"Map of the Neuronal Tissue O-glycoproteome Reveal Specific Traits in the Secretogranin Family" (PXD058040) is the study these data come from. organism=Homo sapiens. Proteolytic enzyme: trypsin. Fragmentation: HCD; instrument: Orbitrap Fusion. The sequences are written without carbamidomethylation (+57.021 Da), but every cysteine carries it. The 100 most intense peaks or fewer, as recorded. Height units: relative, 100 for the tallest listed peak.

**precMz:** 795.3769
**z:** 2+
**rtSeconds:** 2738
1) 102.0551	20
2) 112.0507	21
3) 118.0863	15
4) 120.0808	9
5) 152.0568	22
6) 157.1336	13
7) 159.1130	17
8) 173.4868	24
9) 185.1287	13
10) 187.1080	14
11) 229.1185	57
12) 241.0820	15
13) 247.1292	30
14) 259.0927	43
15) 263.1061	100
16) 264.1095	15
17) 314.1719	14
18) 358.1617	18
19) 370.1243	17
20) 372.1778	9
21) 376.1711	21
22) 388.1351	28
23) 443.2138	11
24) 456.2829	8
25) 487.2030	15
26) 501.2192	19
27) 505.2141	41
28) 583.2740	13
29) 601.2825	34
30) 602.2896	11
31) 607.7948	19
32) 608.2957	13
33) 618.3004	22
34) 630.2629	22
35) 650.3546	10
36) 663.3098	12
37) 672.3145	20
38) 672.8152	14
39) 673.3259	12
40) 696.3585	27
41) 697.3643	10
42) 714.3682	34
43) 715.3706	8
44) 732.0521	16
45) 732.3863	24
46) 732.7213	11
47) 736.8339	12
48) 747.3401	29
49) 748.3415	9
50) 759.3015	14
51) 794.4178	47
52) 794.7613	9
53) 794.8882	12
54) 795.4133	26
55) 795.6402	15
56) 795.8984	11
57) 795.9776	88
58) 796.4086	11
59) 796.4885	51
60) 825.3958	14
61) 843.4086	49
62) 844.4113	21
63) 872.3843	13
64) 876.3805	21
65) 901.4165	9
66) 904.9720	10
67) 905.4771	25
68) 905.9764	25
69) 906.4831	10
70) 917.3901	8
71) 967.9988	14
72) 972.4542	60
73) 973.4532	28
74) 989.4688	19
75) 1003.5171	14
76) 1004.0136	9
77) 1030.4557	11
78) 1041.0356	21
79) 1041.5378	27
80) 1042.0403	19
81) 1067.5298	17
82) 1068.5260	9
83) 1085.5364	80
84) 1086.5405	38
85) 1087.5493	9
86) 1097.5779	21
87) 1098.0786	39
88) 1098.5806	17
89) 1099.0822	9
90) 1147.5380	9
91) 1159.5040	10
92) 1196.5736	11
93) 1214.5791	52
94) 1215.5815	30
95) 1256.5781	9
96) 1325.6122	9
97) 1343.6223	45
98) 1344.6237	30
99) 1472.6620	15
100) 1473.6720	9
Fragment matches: 1085.5364: b10+; 972.4542: b9+; 229.1185: y2-H2O+; 1214.5791: b11+; 843.4086: b8+; 1343.6223: b12+; 259.0927: internal EE; 505.2141: y4+; 1086.5405: b10+ M+1; 601.2825: b6+; 714.3682: b7+; 247.1292: y2+; 1215.5815: b11+ M+1; 1344.6237: b12+ M+1; 747.3401: y6+; 973.4532: b9+ M+1; 388.1351: internal EEE; 696.3585: b7-H2O+; 618.3004: y5+; 844.4113: b8+ M+1; 376.1711: y3+; 876.3805: y7+; 102.0551: immonium E; 501.2192: internal EEIE; 989.4688: y8+; 358.1617: y3-H2O+; 370.1243: internal EEE-H2O; 1067.5298: b10-H2O+; 241.0820: internal EE-H2O; 487.2030: y4-H2O+; 1472.6620: b13+; 118.0863: y1+; 825.3958: b8-H2O+; 314.1719: b3+; 157.1336: a2+; 583.2740: b6-H2O+; 185.1287: b2+; 1196.5736: b11-H2O+; 602.2896: b6+ M+1; 443.2138: b4+; 697.3643: b7-H2O+ M+1; 1473.6720: b13+ M+1; 1068.5260: b10-H2O+ M+1; 1325.6122: b12-H2O+; 1147.5380: y10+; 1087.5493: b10+ M+2; 372.1778: internal IEE; 748.3415: y6+ M+1; 715.3706: b7+ M+1
Assignment: AIEEGTLEEIEEEV (99%)
Mods: none | Formula: C67H108N14O30 | Monoisotopic mass: 1588.7356 Da | Mass error: +2.3 ppm | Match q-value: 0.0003 | Protein match: SWI/SNF-related matrix-associated actin-dependent regulator of chromatin subfamily A member 4 (SMARCA4, P51532) | Observed mass: 1588.739 Da | Peptide ends: one end was not made by the enzyme | Order not fixed by the main ion series: A1-I2, G5-T6